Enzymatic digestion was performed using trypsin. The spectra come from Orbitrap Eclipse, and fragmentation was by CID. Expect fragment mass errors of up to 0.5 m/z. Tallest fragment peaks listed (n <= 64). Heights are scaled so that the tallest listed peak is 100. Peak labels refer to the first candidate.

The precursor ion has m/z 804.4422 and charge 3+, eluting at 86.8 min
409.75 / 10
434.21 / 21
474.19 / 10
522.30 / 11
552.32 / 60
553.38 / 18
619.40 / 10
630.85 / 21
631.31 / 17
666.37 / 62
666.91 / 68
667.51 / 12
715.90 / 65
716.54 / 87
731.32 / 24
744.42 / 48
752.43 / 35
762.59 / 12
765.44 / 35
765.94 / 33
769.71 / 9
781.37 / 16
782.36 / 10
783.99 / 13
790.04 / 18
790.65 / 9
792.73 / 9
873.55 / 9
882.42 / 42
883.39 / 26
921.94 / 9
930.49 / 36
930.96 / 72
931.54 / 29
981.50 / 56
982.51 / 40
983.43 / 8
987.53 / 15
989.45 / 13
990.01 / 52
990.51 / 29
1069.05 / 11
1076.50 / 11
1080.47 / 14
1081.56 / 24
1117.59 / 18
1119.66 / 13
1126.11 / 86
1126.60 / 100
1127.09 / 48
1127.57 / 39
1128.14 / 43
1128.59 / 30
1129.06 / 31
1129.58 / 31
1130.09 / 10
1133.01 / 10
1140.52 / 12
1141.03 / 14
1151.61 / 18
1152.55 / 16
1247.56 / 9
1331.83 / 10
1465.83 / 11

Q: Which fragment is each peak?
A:
- 552.32: y4
- 781.37: y6 +ND
- 882.42: y7 +T
- 981.50: y8 +V
- 1080.47: y9 +V
- 1151.61: y10 +A
- 990.01: y17²⁺
- 434.21: b1 +[+304.2071]-E
- 409.75: b4²⁺ +LRD
- 474.19: b5²⁺ +E
- 630.85: b8²⁺ +LSL
- 1331.83: b9 +A
- 666.37: b9²⁺
- 715.90: b10²⁺ +V
- 765.44: b11²⁺ +V
- 930.96: b14²⁺ +TND
- 987.53: b15²⁺ +I
- 1069.05: b16²⁺ +Y
- 1129.58: b7-H2O
- 553.38: y4 iso1
- 782.36: y6 iso1
- 883.39: y7 iso1
- 982.51: y8 iso1
- 1152.55: y10 iso1

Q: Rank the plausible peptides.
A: [+304.2071]-ELRDELSLAVVTNDIYTR (secure, 99%)

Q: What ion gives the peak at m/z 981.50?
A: For m/z 981.50, the assignment is y8: the last 8 residues (VTNDIYTR), charge 1+.

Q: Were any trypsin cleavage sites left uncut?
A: 1, namely after R3.

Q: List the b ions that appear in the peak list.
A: b1, b4, b5, b8, b9, b10, b11, b14, b15 and b16.